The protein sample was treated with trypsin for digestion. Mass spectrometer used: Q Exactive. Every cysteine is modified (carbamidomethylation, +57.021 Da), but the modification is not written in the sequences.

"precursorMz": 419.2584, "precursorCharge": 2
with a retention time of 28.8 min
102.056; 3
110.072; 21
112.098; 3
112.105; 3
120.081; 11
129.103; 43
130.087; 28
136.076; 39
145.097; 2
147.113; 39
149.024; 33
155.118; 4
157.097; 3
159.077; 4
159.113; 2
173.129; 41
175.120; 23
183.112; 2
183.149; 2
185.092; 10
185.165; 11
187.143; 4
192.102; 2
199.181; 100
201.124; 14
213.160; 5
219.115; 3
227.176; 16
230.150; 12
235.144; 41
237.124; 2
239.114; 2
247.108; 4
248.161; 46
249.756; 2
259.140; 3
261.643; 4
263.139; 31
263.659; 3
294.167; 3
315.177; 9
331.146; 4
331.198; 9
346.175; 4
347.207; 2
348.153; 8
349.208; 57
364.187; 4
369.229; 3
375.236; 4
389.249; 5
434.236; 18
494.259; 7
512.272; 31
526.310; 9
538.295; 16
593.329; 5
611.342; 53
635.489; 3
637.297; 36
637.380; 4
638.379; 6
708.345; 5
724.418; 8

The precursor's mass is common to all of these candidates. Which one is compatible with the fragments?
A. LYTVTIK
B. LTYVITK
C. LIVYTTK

C - LIVYTTK. In terms of matched b and y ions, the counts are 2 for A, 3 for B and 7 for C.

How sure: 99%
Ions assigned: y1-H2O+ at 129.103 | y1-NH3+ at 130.087 | imm. Y at 136.076 | y1+ at 147.113 | internal-IV-CO at 185.165 | a2+ at 199.181 | internal-IV at 213.160 | b2+ at 227.176 | y2-H2O+ at 230.150 | internal-VY-CO at 235.144 | y2+ at 248.161 | internal-VY at 263.139 | y3-H2O+ at 331.198 | internal-VYT-H2O at 346.175 | y3+ at 349.208 | internal-VYT at 364.187 | y4-H2O+ at 494.259 | y4+ at 512.272 | y5-H2O+ at 593.329 | y5+ at 611.342 | y6+ at 724.418